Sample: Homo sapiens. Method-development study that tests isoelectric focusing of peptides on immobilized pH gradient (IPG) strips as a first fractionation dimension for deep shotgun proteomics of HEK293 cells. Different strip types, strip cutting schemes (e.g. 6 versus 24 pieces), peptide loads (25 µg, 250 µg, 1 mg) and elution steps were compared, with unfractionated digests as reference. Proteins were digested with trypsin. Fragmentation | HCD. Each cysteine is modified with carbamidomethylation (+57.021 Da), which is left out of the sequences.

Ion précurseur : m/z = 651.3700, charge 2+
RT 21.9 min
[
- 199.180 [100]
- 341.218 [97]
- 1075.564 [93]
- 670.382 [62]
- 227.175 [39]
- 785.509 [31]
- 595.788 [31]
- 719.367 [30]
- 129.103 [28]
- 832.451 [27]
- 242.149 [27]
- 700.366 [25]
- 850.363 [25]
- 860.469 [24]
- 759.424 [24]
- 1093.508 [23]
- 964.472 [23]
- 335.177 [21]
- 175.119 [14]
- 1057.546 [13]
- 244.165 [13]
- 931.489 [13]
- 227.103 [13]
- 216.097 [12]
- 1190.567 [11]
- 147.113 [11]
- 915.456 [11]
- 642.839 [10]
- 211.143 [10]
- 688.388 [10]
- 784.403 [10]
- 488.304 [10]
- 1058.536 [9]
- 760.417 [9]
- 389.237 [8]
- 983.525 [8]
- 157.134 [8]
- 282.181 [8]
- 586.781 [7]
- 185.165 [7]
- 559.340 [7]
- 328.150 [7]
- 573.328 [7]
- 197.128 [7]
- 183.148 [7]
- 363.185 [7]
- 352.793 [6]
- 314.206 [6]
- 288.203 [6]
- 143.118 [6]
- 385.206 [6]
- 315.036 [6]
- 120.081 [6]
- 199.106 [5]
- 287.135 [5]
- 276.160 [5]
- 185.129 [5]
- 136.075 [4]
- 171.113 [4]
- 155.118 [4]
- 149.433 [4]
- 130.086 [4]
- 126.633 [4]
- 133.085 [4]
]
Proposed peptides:
1. LITNTAEAVLQ[+0.9840]K | 99%
Mods: deamidation on Q11; Error: +1.2 ppm; Explained intensity: 42%; Protein match: ATPase family AAA domain-containing protein 2 (ATAD2, Q6PL18); Species: Homo sapiens; Observed mass: 1300.725 Da
What each peak is: y1-H2O at 129.10, y1-NH3 at 130.09, y1 at 147.11, a2 at 199.18, b2 at 227.18, y2 at 276.16, int. NTA at 287.14, y3 at 389.24, y4 at 488.30, y5 at 559.34, y6-H2O at 670.38, y6 at 688.39, y7 at 759.42, y8 at 860.47, y10-H2O at 1057.55, y10-NH3 at 1058.54, y10 at 1075.56